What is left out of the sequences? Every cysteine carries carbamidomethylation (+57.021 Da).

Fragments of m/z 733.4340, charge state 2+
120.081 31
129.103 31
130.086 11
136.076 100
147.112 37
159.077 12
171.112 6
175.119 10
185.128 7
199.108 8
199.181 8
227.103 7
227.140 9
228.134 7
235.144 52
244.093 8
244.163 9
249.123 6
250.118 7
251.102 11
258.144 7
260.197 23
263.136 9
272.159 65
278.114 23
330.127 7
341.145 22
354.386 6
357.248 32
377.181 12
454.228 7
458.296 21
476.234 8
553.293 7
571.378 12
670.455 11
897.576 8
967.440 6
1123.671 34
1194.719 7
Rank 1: TGIAPENIVITPLK (confident, 99%)
Modified residues: none
Monoisotopic mass: 1464.8552 Da
Backbone bonds with an ion: 10 of 13
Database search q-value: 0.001
Order taken from the database: T1-G2, P5-E6, N7-I8
Peak identities:
120.081 31 unassigned
129.103 31 y1-18
130.086 11 y1-17
136.076 100 unassigned
147.112 37 y1
159.077 12 b2
171.112 6 unassigned
175.119 10 unassigned
185.128 7 unassigned
199.108 8 unassigned
199.181 8 unassigned
227.103 7 unassigned
227.140 9 unassigned
228.134 7 unassigned
235.144 52 unassigned
244.093 8 unassigned
244.163 9 a3
249.123 6 unassigned
250.118 7 unassigned
251.102 11 unassigned
258.144 7 unassigned
260.197 23 y2
263.136 9 unassigned
272.159 65 b3
278.114 23 unassigned
330.127 7 unassigned
341.145 22 internal-PEN
354.386 6 unassigned
357.248 32 y3
377.181 12 unassigned
454.228 7 internal-PENI
458.296 21 y4
476.234 8 unassigned
553.293 7 internal-PENIV
571.378 12 y5
670.455 11 y6
897.576 8 y8
967.440 6 unassigned
1123.671 34 y10
1194.719 7 y11

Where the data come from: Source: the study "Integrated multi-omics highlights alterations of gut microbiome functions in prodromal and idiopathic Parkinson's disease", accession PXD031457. Peptides were produced with trypsin as the protease. The data come from Q Exactive HF.